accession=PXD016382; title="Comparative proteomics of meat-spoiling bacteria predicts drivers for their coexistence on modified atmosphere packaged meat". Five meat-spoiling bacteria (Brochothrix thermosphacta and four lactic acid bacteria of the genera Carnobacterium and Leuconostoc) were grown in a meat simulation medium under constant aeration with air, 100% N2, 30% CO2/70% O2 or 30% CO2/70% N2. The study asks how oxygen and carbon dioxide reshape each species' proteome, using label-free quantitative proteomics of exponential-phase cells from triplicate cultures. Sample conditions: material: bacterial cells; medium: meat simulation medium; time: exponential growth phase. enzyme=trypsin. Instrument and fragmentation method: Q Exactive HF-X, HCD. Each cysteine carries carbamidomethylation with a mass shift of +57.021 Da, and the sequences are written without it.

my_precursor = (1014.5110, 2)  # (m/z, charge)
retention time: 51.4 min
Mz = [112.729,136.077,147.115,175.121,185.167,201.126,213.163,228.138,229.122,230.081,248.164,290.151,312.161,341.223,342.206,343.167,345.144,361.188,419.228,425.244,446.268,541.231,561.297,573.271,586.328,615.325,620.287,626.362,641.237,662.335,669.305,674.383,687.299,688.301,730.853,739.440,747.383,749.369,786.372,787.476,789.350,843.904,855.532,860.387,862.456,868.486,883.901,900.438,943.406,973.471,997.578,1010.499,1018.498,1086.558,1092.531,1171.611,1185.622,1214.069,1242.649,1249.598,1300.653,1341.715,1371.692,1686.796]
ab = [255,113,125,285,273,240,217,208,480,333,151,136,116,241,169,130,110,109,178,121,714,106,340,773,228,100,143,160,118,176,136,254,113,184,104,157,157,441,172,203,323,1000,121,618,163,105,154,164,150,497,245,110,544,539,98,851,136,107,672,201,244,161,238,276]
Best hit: LGEKENADVLVATDPDADR
Chance of being right: 70%
Next best: LGEKENDAVLVATDPDADR (15%)
The peaks leave doubt about the order of one residue pair.
Annotated peaks, taking the likeliest candidate: [(175.121, "y1"), (290.151, "y2"), (361.188, "y3"), (573.271, "y5"), (688.301, "y6"), (789.350, "y7"), (860.387, "y8"), (1171.611, "y11")]